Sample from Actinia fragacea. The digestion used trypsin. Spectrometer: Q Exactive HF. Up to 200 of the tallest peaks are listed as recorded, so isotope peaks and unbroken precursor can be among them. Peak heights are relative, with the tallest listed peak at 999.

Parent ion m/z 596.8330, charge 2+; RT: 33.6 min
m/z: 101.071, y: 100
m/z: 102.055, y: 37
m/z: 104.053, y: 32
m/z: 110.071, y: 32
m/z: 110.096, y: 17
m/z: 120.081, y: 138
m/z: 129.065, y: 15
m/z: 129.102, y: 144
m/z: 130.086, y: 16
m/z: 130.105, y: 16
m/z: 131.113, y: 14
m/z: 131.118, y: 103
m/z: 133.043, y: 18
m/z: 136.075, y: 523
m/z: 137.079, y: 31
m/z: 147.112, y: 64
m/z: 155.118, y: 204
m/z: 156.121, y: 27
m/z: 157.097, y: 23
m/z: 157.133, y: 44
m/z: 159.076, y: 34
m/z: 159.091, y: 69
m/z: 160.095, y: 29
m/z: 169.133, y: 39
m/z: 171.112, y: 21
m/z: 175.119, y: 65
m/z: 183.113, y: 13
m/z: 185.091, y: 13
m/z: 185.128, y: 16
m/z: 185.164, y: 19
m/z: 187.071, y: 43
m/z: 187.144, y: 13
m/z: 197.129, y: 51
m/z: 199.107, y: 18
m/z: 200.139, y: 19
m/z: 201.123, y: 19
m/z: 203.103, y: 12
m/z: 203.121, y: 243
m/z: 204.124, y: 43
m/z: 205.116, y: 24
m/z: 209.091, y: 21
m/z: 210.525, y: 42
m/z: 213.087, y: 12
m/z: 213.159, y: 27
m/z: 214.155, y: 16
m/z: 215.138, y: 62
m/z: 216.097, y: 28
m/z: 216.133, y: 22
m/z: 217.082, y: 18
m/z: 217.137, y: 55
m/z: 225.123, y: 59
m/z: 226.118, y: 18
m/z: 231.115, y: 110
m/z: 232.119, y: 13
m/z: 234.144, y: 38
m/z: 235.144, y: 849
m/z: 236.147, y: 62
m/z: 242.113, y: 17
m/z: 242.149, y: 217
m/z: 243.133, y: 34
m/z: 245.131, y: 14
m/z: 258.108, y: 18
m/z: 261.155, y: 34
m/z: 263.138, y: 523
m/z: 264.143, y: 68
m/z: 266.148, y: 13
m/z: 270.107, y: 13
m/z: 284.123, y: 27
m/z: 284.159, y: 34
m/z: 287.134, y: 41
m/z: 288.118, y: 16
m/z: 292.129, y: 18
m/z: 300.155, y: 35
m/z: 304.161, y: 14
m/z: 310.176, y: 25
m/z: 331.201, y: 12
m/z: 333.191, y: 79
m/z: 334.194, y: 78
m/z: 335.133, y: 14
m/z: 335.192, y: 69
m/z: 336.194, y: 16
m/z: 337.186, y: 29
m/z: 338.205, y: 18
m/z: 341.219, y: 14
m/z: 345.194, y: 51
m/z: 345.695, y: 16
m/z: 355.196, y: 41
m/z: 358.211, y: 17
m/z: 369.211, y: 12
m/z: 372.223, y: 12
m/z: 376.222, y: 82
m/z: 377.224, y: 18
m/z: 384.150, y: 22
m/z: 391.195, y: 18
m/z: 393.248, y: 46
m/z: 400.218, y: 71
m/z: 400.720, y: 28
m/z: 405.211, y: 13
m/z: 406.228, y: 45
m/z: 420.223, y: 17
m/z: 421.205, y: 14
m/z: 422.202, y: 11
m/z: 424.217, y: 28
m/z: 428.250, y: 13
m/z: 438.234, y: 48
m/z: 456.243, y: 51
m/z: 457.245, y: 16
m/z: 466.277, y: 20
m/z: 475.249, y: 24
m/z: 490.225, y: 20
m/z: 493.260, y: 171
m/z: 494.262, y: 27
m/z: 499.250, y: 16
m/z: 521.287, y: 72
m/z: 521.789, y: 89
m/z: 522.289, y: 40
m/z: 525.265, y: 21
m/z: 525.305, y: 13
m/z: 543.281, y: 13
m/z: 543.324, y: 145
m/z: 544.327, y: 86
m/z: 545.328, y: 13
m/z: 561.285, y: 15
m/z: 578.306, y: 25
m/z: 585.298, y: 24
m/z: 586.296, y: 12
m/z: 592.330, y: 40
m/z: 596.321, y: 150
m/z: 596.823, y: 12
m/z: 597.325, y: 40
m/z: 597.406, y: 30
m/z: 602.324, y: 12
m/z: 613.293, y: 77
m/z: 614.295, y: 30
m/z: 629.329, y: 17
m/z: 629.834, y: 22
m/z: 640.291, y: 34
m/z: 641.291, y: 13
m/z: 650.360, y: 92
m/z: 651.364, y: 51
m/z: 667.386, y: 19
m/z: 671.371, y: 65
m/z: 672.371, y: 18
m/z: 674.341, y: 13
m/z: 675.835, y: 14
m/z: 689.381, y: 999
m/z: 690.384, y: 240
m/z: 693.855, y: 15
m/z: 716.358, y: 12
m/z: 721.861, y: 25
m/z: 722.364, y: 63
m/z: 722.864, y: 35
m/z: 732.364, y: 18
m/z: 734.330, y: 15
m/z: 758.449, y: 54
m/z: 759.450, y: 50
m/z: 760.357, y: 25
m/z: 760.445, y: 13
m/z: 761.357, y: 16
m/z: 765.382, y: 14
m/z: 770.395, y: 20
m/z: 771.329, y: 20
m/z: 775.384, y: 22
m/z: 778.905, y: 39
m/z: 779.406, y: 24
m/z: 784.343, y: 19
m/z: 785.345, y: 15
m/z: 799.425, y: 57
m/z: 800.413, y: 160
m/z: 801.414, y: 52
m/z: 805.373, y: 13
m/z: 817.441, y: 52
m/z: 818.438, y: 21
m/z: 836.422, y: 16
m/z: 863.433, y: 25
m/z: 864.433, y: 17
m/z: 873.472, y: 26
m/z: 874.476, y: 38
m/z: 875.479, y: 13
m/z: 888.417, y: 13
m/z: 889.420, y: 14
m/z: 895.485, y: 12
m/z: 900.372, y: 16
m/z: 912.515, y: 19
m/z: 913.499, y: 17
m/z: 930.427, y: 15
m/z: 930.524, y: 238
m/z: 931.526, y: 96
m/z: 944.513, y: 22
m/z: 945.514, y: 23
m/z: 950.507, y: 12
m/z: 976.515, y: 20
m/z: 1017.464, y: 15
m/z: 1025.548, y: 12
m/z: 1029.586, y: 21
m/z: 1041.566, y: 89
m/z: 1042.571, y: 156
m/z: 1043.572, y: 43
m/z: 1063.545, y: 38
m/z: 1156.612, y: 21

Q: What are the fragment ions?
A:
ion	m/z
y7	689.381
a2	235.144
Y immonium	136.075
b2	263.138
y7+i	690.384
y9	930.524
internal-LQ	242.149
y5	493.260
y8-NH3	800.413
y1-H2O	129.102
Q immonium	101.071
y9+i	931.526
b3	376.222
y8-H2O²⁺	400.218
y3	335.192
b2+i	264.143
y7-H2O	671.371
y1	147.112
a2+i	236.147
y8-H2O	799.425
y8-NH3+i	801.414
y8	817.441
y7²⁺	345.194
internal-PV	197.129
internal-PVSAT	456.243
y4	406.228
internal-PVSA	355.196
y6	592.330
internal-PV-CO	169.133
y2	234.144
internal-PVS	284.159
internal-SA	159.076
Y immonium+i	137.079
y8-H2O²⁺+i	400.720
y5+i	494.262
internal-VL	213.159
y5-H2O	475.249
y2-H2O	216.133
y8+i	818.438
y10	1029.586
internal-VL-CO	185.164
y9-H2O	912.515
y7-H2O+i	672.371
b3+i	377.224
internal-QP	226.118
y9-NH3	913.499
b3-H2O	358.211
internal-PVSAT+i	457.245
internal-LQ-CO	214.155
y1-H2O+i	130.105
y7²⁺+i	345.695
y1-NH3	130.086
y3+i	336.194
b2-H2O	245.131
internal-VLQ	341.219
internal-PVS-H2O	266.148

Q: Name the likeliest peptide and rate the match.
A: YVLQPVSATSK
Reliability: near certain, 99%
Another precursor seems to contribute: VMLGETNPADSKPGTIR, 3+, precursor 595.98. Ions: y1 175.119, b2 231.115, y5 543.324, y7 758.449, y8 873.472, y9 944.513, y10 1041.566